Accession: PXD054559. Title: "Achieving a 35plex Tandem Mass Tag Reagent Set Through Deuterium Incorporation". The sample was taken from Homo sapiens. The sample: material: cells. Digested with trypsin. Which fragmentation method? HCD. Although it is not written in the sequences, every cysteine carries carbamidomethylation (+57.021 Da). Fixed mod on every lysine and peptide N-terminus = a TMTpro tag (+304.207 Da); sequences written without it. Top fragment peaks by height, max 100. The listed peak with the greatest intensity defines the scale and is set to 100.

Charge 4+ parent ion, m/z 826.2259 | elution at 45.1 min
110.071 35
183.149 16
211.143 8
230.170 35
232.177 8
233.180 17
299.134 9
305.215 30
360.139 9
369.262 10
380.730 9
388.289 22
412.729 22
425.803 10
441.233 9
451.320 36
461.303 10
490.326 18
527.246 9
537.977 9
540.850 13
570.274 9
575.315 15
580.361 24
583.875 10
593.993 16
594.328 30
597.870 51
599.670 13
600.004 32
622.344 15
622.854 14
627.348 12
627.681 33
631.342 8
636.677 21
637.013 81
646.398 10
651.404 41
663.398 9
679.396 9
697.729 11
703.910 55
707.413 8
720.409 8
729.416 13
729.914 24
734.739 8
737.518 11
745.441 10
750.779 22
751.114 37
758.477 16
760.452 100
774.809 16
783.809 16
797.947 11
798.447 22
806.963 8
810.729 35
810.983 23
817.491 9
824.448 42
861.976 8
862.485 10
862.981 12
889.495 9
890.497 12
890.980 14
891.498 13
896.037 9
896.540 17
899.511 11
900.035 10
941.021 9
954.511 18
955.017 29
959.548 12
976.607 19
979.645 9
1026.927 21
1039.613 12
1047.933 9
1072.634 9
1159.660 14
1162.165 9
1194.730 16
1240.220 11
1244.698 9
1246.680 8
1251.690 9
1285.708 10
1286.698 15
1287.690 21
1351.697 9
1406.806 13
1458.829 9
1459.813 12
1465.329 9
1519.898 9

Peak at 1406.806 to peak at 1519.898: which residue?
The two peaks differ by 113.092; this matches leucine or isoleucine (L/I), residue mass 113.084.

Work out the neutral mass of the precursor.
That works out to 3300.874 Da: (m/z − 1.00728) × 4.

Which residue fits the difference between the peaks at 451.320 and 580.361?
For a gap of 129.041, the match is glutamate (E), with residue mass 129.043.

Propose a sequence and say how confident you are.
KLETNPDIKPSNVEPM(+15.99)EK
How sure: 99%

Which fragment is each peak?
299.134 (internal PSN); 305.215 (intact tag); 369.262 (b1 2+); 380.730 (y4-CH4SO 2+); 412.729 (y4 2+); 425.803 (b2 2+); 451.320 (y1); 490.326 (b3 2+); 527.246 (internal PSNVE); 540.850 (b4 2+); 580.361 (y2); 597.870 (b5 2+); 646.398 (b6 2+); 651.404 (b9 3+); 663.398 (y3-CH4SO); 703.910 (b7 2+); 737.518 (b1); 750.779 (b12 3+); 751.114 (b12 3+ isotope); 758.477 (internal PDIK); 760.452 (b8 2+); 783.809 (b13 3+); 824.448 (y4); 889.495 (y5-CH4SO); 976.607 (b9 2+); 979.645 (b3); 1194.730 (b5); 1286.698 (y9-CH4SO); 1287.690 (y9-CH4SO isotope); 1406.806 (b7); 1519.898 (b8)

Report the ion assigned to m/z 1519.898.
Assignment for m/z 1519.898: b8, i.e. the first 8 residues (KLETNPDI), charge 1+.